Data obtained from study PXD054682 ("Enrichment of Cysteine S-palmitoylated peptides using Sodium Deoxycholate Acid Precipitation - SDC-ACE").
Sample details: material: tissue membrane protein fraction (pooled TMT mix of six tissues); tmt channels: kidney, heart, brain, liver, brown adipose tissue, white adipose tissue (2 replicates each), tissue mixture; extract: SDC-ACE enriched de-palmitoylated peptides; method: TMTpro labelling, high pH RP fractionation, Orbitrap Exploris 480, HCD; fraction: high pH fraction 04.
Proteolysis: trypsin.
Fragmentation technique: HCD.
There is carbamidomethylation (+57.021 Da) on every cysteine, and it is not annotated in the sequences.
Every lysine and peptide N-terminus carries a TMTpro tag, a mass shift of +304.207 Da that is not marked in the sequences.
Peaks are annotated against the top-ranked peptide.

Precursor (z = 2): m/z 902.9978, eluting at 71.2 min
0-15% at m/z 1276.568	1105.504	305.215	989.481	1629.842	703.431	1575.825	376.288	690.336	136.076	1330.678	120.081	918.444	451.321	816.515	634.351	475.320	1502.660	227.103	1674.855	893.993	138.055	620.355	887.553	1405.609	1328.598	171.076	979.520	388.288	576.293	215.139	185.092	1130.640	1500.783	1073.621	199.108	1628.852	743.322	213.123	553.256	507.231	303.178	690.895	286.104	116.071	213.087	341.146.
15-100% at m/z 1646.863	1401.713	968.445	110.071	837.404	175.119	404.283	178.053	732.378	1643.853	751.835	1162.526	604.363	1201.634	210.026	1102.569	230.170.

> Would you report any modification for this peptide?
No.

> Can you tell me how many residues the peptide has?
It has 14 residues.

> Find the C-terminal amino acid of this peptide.
R (arginine).

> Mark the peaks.
y1 at 175.119 | y6 at 732.378 | y8 at 918.444 | y9 at 989.481 | y10 at 1102.569 | y11 at 1201.634 | y12 at 1330.678 | y13 at 1401.713 | b1 at 404.283 | b2 at 475.320 | b3 at 604.363 | b4 at 703.431 | b5 at 816.515 | b6 at 887.553 | b8 at 1073.621 | b9 at 1130.640 | b10++ at 634.351 | b11++ at 690.895 | a1 at 376.288 | prec-H2O++ at 893.993 | immonium H at 110.071 | immonium Y at 136.076 | whole tag at 305.215

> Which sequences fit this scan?
VAEVLAGEGHLYSR (near certain)

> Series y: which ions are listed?
y1, y6, y8, y9, y10, y11, y12 and y13.